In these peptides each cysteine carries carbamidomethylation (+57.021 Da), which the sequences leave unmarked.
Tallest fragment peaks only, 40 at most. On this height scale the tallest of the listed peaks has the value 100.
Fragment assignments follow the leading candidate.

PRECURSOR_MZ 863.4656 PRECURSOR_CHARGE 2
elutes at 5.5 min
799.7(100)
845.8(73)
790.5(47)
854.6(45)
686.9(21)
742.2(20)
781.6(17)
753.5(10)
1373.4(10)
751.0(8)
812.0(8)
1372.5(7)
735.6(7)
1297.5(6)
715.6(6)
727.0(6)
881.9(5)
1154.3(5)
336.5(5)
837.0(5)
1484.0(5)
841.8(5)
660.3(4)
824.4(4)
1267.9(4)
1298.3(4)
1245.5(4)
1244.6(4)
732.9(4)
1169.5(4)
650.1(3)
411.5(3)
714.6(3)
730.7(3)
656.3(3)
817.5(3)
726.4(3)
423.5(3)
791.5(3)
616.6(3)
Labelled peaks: 686.9 [y(13)^2], 742.2 [y(14)-18^2], 751.0 [y(14)^2], 781.6 [b(15)-18^2], 790.5 [b(15)^2 or y(15)-18^2], 799.7 [y(15)^2], 817.5 [a(8)], 845.8 [b(8)], 854.6 [parent-18^2], 1169.5 [b(11)], 1267.9 [y(12)-18]
Potential peptides: {"KPQSSSTEPARKPGQK": "fairly confident"}
Formula: C72H124N24O25; Calculated monoisotopic mass: 1724.9169 Da; Mass error: -0.2 ppm; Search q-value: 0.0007; Taxon: Homo sapiens; Neutral mass: 1724.917 Da

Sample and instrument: The sample was prepared from Homo sapiens. Conditions of this sample: material: cultured cells; health: colorectal cancer; mixed cell lines: SW480 (non-metastatic) and SW620 (metastatic). Protein digestion was performed with trypsin. Spectrometer: LTQ Orbitrap Velos. Fragment tolerance: 0.5 m/z.